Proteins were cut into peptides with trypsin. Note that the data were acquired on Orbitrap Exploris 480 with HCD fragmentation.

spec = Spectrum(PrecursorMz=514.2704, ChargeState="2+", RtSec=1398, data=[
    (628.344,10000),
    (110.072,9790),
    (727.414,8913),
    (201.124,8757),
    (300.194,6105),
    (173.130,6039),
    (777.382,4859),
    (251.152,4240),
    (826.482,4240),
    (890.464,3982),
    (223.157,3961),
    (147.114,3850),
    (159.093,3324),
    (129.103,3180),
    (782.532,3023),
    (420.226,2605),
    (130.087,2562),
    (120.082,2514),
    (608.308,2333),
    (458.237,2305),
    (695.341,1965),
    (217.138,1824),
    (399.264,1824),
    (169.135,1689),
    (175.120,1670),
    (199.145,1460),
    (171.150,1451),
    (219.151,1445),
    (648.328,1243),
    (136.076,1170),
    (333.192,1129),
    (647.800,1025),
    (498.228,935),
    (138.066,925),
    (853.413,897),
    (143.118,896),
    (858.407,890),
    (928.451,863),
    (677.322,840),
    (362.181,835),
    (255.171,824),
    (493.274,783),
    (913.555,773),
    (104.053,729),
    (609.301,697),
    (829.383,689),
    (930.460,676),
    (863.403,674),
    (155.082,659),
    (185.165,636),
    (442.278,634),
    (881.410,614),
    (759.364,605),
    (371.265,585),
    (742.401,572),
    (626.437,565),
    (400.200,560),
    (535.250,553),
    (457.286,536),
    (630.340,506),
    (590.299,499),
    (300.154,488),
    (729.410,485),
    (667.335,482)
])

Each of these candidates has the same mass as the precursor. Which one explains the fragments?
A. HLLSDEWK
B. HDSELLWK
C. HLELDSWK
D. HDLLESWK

Selected: C, HLELDSWK. In terms of matched b and y ions, the counts are 7 for A, 5 for B, 12 for C and 7 for D.

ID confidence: confident, 99%
Assignments:
110.072: H immonium
777.382: y6
251.152: b2
890.464: y7
223.157: a2
147.114: y1
159.093: W immonium
129.103: y1-H2O
420.226: y3
130.087: y1-NH3
608.308: b5
695.341: b6
648.328: y5
333.192: y2
677.322: b6-H2O
362.181: b3-H2O
493.274: b4
863.403: b7-H2O
881.410: b7
759.364: y6-H2O
535.250: y4
590.299: b5-H2O